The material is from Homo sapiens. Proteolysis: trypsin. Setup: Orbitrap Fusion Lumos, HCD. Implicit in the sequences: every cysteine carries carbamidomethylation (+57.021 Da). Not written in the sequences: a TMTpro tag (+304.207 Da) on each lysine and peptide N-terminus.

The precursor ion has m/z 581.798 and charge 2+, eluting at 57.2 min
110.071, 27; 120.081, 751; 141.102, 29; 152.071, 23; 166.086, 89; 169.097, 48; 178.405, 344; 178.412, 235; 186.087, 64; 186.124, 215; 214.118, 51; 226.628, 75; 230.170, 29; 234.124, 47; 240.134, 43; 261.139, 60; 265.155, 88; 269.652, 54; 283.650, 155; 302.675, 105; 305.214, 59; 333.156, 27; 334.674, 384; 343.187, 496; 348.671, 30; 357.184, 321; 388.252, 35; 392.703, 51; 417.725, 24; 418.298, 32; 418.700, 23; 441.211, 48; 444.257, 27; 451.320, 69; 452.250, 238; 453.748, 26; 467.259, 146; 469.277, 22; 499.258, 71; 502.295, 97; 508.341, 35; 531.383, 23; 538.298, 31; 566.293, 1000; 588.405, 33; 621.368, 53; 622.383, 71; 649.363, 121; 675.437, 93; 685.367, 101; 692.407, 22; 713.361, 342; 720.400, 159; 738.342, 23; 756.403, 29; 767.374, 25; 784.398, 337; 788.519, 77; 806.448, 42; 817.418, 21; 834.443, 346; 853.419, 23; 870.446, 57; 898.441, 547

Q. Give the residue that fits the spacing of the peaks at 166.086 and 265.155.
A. The interval measures 99.069 and matches valine (V), residue mass 99.068.

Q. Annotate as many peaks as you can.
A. y1 +F = 166.086 | y2 +V = 265.155 | b1 +M[Oxidation] = 452.250 | b2 +N = 566.293 | b3 +F = 713.361 | b4 +A = 784.398 | b5 +N = 898.441 | b2-CH4SO = 502.295 | b3-CH4SO = 649.363 | b4-CH4SO = 720.400 | b4-NH3 = 767.374 | b5-CH4SO = 834.443 | a2 = 538.298 | a3 = 685.367 | a4 = 756.403 | a5 = 870.446 | int AN = 186.087 | int NV-CO = 186.124 | int NV = 214.118 | int NFA = 333.156 | Imm-F = 120.081 | tag ion = 305.214

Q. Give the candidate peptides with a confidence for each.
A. M[Oxidation]NFANVF
Est. probability: 99%

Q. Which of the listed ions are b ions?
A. b1, b2, b3, b4 and b5.

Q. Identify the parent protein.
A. Mitogen-activated protein kinase 14 (MAPK14, Q16539), residues 268 to 274.

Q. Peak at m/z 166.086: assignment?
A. The peak at m/z 166.086 belongs to y1, i.e. the last residue (F), charge 1+.

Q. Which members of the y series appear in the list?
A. y1 and y2.